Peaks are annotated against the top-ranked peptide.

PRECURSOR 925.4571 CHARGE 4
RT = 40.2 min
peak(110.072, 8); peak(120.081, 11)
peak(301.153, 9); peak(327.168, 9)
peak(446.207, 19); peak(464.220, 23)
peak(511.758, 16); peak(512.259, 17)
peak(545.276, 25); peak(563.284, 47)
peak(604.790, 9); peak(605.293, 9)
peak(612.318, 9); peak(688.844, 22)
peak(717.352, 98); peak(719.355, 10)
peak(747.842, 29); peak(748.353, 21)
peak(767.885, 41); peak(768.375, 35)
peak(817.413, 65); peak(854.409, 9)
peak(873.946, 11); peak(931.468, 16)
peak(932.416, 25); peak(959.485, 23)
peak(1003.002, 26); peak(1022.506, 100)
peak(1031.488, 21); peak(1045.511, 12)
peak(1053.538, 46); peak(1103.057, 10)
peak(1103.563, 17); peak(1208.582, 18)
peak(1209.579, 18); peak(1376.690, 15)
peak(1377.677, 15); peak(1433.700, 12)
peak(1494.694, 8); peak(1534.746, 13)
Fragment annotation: immonium H 110.072; immonium F 120.081; b(4) 301.153; int. TGPA 327.168; b(5)-H2O 446.207; b(5) 464.220; y(8)++ 511.758; y(13)+++ 512.259; y(14)+++ 545.276; b(6) 563.284; y(9)++ 604.790; y(9)++ iso1 605.293; y(11)++ 688.844; b(8) 717.352; y(13)++ 767.885; y(14)++ 817.413; y(6) 854.409; y(15)++ 873.946; y(17)++ 959.485; y(18)++ 1003.002; y(8) 1022.506; y(19)++ 1053.538; y(20)++ 1103.057; y(20)++ iso1 1103.563; b(12) 1208.582; b(12) iso1 1209.579; y(11) 1376.690; y(12) 1433.700; b(15) 1494.694; y(13) 1534.746
Sequences that fit:
  AGATYVGPNETFTNAVTSGNIVTGPAWPAHPQWMR	confident, 99%
PTMs: none; Formula: C166H244N46O49S; Bonds covered: 17 of 34; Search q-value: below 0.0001; Source protein: Protease (C3Y92_13790, A0A4P6HNA2); Position in protein: 149-183; Observed mass: 3697.799 Da

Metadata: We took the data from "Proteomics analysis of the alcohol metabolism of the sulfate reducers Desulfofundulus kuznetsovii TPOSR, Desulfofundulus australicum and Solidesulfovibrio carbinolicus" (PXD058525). Sample conditions: material: cells; genotype: wild type; treatment: electron donor: methanol; dose: 20 mM; medium: sulfate basal medium with cobalt and vitamin B12; time: mid-exponential phase. Protease used: trypsin. Instrument used: Orbitrap Exploris 480. Fragmentation used: HCD.